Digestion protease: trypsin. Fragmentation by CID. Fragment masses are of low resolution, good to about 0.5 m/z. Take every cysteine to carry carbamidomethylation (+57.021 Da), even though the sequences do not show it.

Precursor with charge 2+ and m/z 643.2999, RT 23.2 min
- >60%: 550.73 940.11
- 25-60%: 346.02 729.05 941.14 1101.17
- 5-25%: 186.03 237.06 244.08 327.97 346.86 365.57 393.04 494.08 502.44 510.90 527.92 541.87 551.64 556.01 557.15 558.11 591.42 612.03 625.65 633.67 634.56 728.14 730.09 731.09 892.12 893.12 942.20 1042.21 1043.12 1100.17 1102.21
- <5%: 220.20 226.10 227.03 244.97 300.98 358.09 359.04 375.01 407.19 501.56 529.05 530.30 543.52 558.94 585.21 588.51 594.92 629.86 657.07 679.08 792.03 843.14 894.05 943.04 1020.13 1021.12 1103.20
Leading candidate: GKCPDAYSYPK (99%)
Modifications: only the fixed ones
Molecular formula: C57H84N14O18S
Calculated mass: 1284.5809 Da
Mass error: +3.4 ppm
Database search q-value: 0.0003
Observed mass: 1284.585 Da
Order not fixed by the main ion series: G1-K2, P10-K11
What each peak is:
ion	m/z
y8	940.11
y9++	550.73
y8 isotope	941.14
b3	346.02
y9	1100.17
y6	728.14
y2	244.08
b3-H2O	327.97
y4	494.08
b6-NH3	612.03
b5	558.11
b2	186.03
b9	1042.21
y2-NH3	227.03
y5	657.07
y7	843.14
b7	792.03
y3	407.19
b5 isotope	558.94